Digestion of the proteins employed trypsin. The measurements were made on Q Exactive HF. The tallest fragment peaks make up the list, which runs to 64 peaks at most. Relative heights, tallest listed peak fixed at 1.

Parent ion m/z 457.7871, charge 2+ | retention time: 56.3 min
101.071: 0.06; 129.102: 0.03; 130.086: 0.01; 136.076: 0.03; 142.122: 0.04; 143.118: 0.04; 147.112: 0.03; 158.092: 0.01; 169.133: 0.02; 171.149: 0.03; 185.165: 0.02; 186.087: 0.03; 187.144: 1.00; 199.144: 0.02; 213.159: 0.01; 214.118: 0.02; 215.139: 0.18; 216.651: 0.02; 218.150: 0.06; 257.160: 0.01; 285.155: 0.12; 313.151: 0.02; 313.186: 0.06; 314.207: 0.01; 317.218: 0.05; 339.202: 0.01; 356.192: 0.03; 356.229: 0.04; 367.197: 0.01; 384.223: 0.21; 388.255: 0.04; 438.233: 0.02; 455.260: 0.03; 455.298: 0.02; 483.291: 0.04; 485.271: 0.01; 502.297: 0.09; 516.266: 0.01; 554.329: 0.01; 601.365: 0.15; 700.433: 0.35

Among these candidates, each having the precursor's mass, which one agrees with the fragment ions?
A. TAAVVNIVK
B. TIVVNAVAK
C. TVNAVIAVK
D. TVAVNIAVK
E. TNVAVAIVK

Choose B, TIVVNAVAK. Number of matched b and y ions: 1 for A, 9 for B, 3 for C, 3 for D and 2 for E.

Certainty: 0.99
Annotated peaks: 129.102 [y1-18] | 130.086 [y1-17] | 147.112 [y1] | 158.092 [internal-NA-28] | 171.149 [internal-VV-28] | 185.165 [internal-IV-28] | 186.087 [internal-NA] | 187.144 [a2] | 199.144 [internal-VV] | 213.159 [internal-IV] | 214.118 [internal-VN] | 215.139 [b2] | 218.150 [y2] | 285.155 [internal-VNA] | 313.186 [internal-VVN] | 314.207 [b3] | 317.218 [y3] | 356.192 [internal-NAVA] | 384.223 [internal-VVNA] | 388.255 [y4] | 485.271 [y5-17] | 502.297 [y5] | 601.365 [y6] | 700.433 [y7]